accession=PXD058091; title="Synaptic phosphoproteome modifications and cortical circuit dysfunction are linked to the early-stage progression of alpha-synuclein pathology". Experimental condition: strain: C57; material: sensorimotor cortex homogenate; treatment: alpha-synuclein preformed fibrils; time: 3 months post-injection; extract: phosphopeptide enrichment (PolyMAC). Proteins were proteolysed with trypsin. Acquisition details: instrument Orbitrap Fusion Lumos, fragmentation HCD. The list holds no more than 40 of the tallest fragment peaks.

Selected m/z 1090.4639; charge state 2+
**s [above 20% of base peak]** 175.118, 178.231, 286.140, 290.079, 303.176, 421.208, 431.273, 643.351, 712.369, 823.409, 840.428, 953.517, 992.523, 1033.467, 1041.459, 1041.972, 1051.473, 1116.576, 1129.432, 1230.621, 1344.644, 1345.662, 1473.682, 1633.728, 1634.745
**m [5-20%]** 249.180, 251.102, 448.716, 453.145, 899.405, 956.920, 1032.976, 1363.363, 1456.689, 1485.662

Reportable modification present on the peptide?
Yes, the peptide bears carbamidomethylation on C5 and phosphorylation on S12.

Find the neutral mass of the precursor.
Applying (m/z − 1.00728) × 2 yields 2178.913 Da.

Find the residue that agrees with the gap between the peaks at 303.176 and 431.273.
Taking the difference yields 128.097, in agreement with lysine (K), residue mass 128.095.

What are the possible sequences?
VADYC[Carbamidomethyl]ENNYIQS[Phospho]PDKQR - 99%

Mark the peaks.
y1 at 175.118, b3 at 286.140, internal C[Carbamidomethyl]E at 290.079, y2 at 303.176, y3 at 431.273, internal YC[Carbamidomethyl]E at 453.145, y5 at 643.351, y6-H3PO4 at 712.369, y7-H3PO4 at 840.428, y8-H3PO4 at 953.517, y8-H2O at 1033.467, p-H3PO4^2 at 1041.459, y8 at 1051.473, y9-H3PO4 at 1116.576, b9 at 1129.432, y10-H3PO4 at 1230.621, y11-H3PO4 at 1344.644, y12-H3PO4 at 1473.682, y13-H3PO4 at 1633.728, y13-H3PO4 M+1 at 1634.745